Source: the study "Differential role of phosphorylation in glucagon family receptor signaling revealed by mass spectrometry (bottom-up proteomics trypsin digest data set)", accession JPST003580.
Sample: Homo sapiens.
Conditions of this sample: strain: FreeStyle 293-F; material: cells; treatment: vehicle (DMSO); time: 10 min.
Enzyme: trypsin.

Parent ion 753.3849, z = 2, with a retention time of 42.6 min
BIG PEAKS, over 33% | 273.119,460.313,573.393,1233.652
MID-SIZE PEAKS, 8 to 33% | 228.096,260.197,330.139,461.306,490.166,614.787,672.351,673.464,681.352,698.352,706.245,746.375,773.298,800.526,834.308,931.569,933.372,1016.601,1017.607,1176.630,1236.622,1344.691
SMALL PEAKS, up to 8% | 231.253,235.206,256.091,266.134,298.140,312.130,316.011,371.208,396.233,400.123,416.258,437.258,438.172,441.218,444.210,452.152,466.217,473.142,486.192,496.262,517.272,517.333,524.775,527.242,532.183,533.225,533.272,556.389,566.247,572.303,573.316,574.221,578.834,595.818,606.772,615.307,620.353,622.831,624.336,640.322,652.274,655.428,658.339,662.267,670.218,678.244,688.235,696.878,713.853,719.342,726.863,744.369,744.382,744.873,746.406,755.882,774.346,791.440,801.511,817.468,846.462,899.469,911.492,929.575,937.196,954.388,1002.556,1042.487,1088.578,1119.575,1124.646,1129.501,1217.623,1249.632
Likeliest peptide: [+57.0215]-SQGC[+57.0215]SEQVLTVLK
How sure: 80%
Other candidates: anything else (20%)
Labelled peaks: [(256.091, "b2-NH3"), (260.197, "y2"), (273.119, "b2"), (312.130, "b3-H2O"), (330.139, "b3"), (444.210, "SEQV internal"), (460.313, "y4"), (473.142, "b4-NH3"), (490.166, "b4"), (573.393, "y5"), (655.428, "y6-NH3"), (672.351, "y12-H2O^2"), (681.352, "y12^2"), (688.235, "b6-H2O"), (706.245, "b6"), (744.382, "prec-H2O^2"), (744.873, "prec-NH3^2"), (800.526, "y7"), (834.308, "b7"), (929.575, "y8"), (933.372, "b8"), (1016.601, "y9"), (1017.607, "y9 13C"), (1129.501, "b10-H2O"), (1176.630, "y10"), (1233.652, "y11"), (1344.691, "y12-NH3")]